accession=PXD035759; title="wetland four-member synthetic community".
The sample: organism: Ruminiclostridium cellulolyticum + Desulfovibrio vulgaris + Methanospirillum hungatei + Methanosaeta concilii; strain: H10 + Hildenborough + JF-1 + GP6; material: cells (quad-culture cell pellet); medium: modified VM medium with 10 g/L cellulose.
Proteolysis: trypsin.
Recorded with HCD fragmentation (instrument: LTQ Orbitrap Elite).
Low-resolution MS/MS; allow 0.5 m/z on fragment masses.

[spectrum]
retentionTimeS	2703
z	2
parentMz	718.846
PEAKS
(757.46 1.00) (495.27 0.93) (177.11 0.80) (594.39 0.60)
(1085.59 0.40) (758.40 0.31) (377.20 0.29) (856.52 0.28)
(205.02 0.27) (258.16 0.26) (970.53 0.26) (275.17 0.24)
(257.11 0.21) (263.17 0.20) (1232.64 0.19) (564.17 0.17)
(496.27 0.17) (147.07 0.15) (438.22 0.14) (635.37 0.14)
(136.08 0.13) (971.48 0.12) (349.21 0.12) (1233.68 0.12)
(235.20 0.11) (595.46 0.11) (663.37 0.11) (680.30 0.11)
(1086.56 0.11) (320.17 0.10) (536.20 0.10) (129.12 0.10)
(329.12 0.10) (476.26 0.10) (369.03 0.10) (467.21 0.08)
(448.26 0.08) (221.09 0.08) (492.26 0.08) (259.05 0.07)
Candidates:
1. GFFDNVYVGYQK (secure, 99%)
Calculated monoisotopic mass: 1435.6772 Da
Explained intensity: 81%
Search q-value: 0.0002
Observed mass: 1435.677 Da
Peaks accounted for: y1-H2O = 129.12 | Imm-Y = 136.08 | y1 = 147.07 | a2 = 177.11 | b2 = 205.02 | y2-H2O = 257.11 | y2-NH3 = 258.16 | y2 = 275.17 | y3 = 438.22 | b4 = 467.21 | y4 = 495.27 | y4 iso1 = 496.27 | b5-NH3 = 564.17 | y5 = 594.39 | y5 iso1 = 595.46 | b6-NH3 = 663.37 | b6 = 680.30 | y6 = 757.46 | y6 iso1 = 758.40 | y7 = 856.52 | y8 = 970.53 | y8 iso1 = 971.48 | y9 = 1085.59 | y9 iso1 = 1086.56 | y10 = 1232.64 | y10 iso1 = 1233.68